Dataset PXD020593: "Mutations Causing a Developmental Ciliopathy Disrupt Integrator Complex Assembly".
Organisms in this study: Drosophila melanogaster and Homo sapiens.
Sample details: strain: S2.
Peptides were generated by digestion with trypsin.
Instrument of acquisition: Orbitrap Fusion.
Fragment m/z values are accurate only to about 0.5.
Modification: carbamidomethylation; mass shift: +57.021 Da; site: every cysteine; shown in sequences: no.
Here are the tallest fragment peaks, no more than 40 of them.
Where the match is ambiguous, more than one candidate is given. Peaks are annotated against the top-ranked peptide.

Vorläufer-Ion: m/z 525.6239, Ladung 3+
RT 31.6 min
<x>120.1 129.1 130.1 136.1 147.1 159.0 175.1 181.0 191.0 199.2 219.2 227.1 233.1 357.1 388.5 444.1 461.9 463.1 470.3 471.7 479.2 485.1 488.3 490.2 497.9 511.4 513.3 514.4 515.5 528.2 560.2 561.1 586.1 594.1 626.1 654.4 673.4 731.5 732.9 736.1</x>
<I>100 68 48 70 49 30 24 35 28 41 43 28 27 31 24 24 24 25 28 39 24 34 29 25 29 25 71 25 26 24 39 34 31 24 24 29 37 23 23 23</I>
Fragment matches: 147.1 = y1 +K; 470.3 = y4 +PLL; 488.3 = b5; 129.1 = y1-H2O; 120.1 = F immonium; 136.1 = Y immonium
Sequence: SLATDGHIYFPLLK [90%]
Formula: C75H115N17O20
Calculated monoisotopic mass: 1573.8504 Da
Precursor mass error: -0.4 ppm
Intensity explained: 25%
Backbone bonds with an ion: 3 of 13
Residues the ladder does not order: S1-D5, G6-F10, P11-L13